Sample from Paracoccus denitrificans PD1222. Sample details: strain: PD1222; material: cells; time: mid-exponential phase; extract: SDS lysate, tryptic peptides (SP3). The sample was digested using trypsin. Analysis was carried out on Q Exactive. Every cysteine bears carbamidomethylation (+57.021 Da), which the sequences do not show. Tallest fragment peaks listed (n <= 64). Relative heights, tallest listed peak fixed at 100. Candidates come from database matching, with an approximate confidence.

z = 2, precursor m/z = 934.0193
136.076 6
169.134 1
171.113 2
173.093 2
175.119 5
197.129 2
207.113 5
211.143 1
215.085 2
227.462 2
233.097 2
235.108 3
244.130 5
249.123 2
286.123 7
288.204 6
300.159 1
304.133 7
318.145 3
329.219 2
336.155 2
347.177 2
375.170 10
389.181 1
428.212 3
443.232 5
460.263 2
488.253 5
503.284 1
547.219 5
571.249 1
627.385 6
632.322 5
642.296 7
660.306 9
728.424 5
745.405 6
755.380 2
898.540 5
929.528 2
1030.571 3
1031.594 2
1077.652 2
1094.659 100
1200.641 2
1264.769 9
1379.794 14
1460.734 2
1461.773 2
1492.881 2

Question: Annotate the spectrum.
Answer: 175.119: y1, 288.204: y2, 627.385: y5, 728.424: y6, 898.540: y8, 1094.659: y10, 1264.769: y12, 1379.794: y13, 1492.881: y14, 233.097: b2, 304.133: b3, 375.170: b4, 488.253: b5, 660.306: b7, 215.085: b2-18, 286.123: b3-18, 642.296: b7-18, 755.380: b8-18, 347.177: a4, 460.263: a5, 169.134: internal PV-28, 171.113: internal GI, 173.093: internal TA, 197.129: internal PV, 211.143: internal IP, 244.130: internal TAA, 300.159: internal AID

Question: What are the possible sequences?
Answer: MTAAIDGIPVAVTPLELR (very high)